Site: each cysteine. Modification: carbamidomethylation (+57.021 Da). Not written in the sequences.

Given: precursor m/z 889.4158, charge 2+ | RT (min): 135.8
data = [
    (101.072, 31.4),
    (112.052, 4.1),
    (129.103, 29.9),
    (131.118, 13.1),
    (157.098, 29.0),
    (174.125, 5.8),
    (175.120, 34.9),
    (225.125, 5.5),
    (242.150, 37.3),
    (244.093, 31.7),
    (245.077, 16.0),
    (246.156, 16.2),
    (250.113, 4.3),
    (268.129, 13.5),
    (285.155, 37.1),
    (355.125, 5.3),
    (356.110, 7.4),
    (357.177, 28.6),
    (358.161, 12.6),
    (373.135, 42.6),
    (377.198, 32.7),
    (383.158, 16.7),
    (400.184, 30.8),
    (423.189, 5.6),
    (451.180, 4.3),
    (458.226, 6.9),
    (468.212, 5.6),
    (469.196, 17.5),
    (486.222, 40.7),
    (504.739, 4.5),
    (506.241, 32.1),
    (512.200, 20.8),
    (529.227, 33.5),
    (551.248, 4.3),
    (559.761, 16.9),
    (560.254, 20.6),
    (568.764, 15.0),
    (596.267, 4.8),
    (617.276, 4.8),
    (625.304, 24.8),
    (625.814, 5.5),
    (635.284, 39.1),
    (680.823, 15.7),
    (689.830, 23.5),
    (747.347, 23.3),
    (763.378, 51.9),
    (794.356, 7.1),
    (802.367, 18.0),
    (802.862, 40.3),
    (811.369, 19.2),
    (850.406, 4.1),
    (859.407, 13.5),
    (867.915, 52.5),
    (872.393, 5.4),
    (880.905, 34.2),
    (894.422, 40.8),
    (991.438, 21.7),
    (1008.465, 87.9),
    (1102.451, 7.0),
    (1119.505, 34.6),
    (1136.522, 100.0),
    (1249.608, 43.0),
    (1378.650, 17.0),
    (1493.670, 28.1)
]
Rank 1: (+43.01)-LQDEIQNMKEEMAR
Est. probability: 0.70
Observed mass: 1776.817 Da
Peak annotations:
* 101.072 = imm Q
* 129.103 = a1
* 157.098 = b1
* 175.120 = y1
* 242.150 = IQ internal
* 244.093 = QD internal
* 245.077 = DE internal
* 246.156 = y2
* 268.129 = b2-NH3
* 285.155 = b2
* 355.125 = QDE-H2O internal
* 358.161 = DEI internal
* 373.135 = QDE internal
* 377.198 = y3
* 383.158 = b3-NH3
* 400.184 = b3
* 486.222 = QDEI internal
* 504.739 = y8^2
* 506.241 = y4
* 512.200 = b4-NH3
* 529.227 = b4
* 559.761 = y9-H2O^2
* 560.254 = y9-NH3^2
* 568.764 = y9^2
* 617.276 = y5-H2O
* 625.304 = y10^2
* 635.284 = y5
* 680.823 = y11-H2O^2
* 689.830 = y11^2
* 747.347 = y12^2
* 763.378 = y6
* 802.367 = b13^2
* 802.862 = y13-NH3^2
* 811.369 = y13^2
* 880.905 = prec-NH3^2
* 894.422 = y7
* 991.438 = y8-NH3
* 1008.465 = y8
* 1119.505 = y9-NH3
* 1136.522 = y9
* 1249.608 = y10
* 1378.650 = y11
* 1493.670 = y12

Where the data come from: The sample is from Homo sapiens. Experimental condition: material: brain tumor tissue; clinical group: meningioma. Cleavage enzyme: trypsin. MS2 spectra: HCD, acquired on Q Exactive.